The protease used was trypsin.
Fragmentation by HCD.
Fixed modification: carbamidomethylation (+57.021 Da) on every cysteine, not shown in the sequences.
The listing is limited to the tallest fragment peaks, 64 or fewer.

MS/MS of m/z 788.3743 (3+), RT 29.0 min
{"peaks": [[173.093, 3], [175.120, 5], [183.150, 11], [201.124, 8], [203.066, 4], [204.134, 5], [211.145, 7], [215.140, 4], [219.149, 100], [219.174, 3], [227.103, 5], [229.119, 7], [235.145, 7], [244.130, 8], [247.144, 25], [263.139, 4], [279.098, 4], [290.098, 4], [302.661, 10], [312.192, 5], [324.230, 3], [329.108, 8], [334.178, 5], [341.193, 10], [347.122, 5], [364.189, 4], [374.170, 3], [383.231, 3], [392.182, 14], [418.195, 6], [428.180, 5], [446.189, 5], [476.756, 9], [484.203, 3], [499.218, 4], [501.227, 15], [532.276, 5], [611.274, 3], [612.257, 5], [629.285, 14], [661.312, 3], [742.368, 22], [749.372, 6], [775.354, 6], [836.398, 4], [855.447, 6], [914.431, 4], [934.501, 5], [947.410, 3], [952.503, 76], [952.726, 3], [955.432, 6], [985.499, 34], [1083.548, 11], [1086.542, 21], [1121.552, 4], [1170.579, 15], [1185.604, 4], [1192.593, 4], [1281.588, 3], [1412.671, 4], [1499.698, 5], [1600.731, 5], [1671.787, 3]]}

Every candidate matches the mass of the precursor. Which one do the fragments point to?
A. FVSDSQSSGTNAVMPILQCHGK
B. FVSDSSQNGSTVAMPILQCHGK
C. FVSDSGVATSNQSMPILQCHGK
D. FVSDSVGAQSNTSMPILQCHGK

Candidate C, FVSDSGVATSNQSMPILQCHGK.

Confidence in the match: confident, 99%
Marked peaks: y(2) 204.134 | y(3) 341.193 | y(4) 501.227 | y(5) 629.285 | y(6) 742.368 | y(7) 855.447 | y(8) 952.503 | y(8)(2+) 476.756 | y(9) 1083.548 | y(10) 1170.579 | y(12) 1412.671 | y(13) 1499.698 | y(14) 1600.731 | y(15) 1671.787 | y(15)(2+) 836.398 | y(17)(2+) 914.431 | b(2) 247.144 | b(3) 334.178 | y(4)-17 484.203 | y(5)-17 612.257 | y(11)-17 1281.588 | a(2) 219.149 | int(AT) 173.093 | int(PI-28) 183.150 | int(SD) 203.066 | int(PI) 211.145 | int(SGV) 244.130 | int(SDS) 290.098 | int(PIL) 324.230 | int(SDSG) 347.122 | int(ATSN) 374.170 | int(PILQCH) 749.372